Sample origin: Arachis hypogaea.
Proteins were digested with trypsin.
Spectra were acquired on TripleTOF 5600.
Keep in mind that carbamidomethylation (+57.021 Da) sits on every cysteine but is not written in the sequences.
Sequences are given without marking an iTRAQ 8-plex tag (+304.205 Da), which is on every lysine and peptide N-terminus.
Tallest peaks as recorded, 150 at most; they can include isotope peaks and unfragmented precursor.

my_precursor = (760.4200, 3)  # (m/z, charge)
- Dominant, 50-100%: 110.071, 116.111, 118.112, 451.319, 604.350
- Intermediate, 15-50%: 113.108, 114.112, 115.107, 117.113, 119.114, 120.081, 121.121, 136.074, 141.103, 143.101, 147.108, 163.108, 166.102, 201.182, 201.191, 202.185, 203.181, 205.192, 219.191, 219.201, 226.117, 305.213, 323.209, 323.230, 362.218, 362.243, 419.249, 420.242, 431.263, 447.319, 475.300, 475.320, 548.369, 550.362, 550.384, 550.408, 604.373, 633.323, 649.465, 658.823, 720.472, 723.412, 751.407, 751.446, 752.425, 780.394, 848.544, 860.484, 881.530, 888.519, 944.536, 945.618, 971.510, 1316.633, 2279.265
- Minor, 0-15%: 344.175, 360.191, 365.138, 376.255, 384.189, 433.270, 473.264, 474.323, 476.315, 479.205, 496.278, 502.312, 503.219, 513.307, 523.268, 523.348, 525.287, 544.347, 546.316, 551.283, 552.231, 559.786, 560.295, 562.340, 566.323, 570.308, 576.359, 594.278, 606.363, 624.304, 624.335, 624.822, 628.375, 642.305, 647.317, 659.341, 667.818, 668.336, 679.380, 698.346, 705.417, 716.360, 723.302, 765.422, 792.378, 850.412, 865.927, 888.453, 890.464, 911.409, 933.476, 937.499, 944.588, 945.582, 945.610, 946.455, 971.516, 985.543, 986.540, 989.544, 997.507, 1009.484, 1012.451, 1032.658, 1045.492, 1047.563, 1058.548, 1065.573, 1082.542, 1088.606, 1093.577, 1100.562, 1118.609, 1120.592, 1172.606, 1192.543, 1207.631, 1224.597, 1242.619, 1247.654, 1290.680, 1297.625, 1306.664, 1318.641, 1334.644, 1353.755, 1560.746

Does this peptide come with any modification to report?
No reportable modification.

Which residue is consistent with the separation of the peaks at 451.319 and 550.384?
The residue matching the gap of 99.065 is valine (V), residue mass 99.068.

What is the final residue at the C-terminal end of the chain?
K, lysine.

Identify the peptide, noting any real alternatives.
GIEFHTEESPQAVVK
Conf.: 99%

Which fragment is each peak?
110.071 Imm-H, 113.108 tag reporter, 114.112 tag reporter, 115.107 tag reporter, 116.111 tag reporter, 117.113 tag reporter, 118.112 tag reporter, 119.114 tag reporter, 121.121 tag reporter, 305.213 cleaved tag, 384.189 internal-SPQA, 447.319 a2, 451.319 y1, 475.320 b2, 550.384 y2, 559.786 b7++, 576.359 a3, 604.350 b3, 624.304 b8++, 649.465 y3, 658.823 b9-H2O++, 667.818 b9++, 716.360 b10++, 780.394 b11++, 848.544 y5, 945.610 y6, 971.510 b6-H2O, 989.544 b6, 1100.562 b7-H2O, 1306.664 a9, 1316.633 b9-H2O, 1334.644 b9, 2279.265 p

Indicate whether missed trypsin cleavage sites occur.
Missed sites: 0.

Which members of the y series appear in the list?
y1, y2, y3, y5 and y6.